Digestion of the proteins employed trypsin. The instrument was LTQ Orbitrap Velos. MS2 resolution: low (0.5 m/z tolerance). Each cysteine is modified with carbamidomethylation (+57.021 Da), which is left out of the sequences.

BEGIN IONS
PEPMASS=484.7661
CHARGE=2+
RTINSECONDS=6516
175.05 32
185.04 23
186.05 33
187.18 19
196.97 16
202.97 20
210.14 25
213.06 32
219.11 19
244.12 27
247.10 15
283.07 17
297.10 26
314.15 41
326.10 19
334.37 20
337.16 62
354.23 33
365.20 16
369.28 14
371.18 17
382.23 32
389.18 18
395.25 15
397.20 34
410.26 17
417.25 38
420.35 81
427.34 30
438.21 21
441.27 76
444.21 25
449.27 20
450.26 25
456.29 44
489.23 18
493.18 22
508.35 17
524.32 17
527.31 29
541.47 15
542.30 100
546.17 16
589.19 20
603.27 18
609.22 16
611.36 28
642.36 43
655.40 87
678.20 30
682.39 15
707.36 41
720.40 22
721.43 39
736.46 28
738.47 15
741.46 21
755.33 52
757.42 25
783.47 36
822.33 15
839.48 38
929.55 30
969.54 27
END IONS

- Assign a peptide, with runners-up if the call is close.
  ANQLTFFK, confident

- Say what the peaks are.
  - y4, 542.30
- y5, 655.40
- y3, 441.27
- b3, 314.15
- y6, 783.47
- b2, 186.05
- b4, 427.34
- b3-NH3, 297.10
- y7(2+), 449.27
- b4-NH3, 410.26
- y4-H2O, 524.32
- b7, 822.33

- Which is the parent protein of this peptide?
  Ras family protein (CGC20_26015, A0A3S5H7K4), residues 141 to 148.

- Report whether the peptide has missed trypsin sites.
  No missed cleavages.